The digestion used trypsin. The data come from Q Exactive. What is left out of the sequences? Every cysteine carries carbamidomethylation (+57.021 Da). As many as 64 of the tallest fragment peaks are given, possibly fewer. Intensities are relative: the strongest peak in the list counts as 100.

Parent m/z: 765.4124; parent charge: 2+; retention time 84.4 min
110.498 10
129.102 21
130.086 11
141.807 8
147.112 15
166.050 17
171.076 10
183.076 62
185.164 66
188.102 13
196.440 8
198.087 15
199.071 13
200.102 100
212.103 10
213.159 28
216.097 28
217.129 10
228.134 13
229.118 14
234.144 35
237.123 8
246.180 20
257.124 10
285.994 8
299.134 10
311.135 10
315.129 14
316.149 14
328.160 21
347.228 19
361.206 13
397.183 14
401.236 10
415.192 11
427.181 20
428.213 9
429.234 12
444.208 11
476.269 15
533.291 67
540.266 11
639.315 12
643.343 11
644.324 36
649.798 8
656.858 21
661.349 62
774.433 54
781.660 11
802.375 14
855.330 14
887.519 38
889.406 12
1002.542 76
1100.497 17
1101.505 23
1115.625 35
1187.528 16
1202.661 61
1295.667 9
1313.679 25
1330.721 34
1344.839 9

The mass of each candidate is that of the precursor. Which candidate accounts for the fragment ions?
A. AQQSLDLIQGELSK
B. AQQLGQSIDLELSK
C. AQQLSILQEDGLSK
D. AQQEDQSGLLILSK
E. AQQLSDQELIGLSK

Select A (AQQSLDLIQGELSK). Matched b and y ion counts: 15 for A, 8 for B, 8 for C, 7 for D and 9 for E.

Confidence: very strong
Ions assigned: 129.10 [y1-H2O+] | 130.09 [y1-NH3+] | 147.11 [y1+] | 183.08 [b2-NH3+] | 188.10 [internal-QS-CO] | 198.09 [internal-QS-H2O] | 200.10 [b2+] | 216.10 [internal-QS] | 229.12 [internal-LD] | 234.14 [y2+] | 257.12 [internal-QQ] | 311.14 [b3-NH3+] | 315.13 [internal-QGE] | 316.15 [internal-SLD] | 328.16 [b3+] | 347.23 [y3+] | 397.18 [b4-H2O+] | 415.19 [b4+] | 428.21 [internal-IQGE] | 429.23 [internal-SLDL] | 444.21 [internal-QSLD] | 476.27 [y4+] | 533.29 [y5+] | 643.34 [y6-H2O+] | 644.32 [y6-NH3+] | 656.86 [y12-H2O++] | 661.35 [y6+] | 774.43 [y7+] | 887.52 [y8+] | 1002.54 [y9+] | 1115.63 [y10+] | 1202.66 [y11+] | 1313.68 [y12-NH3+] | 1330.72 [y12+]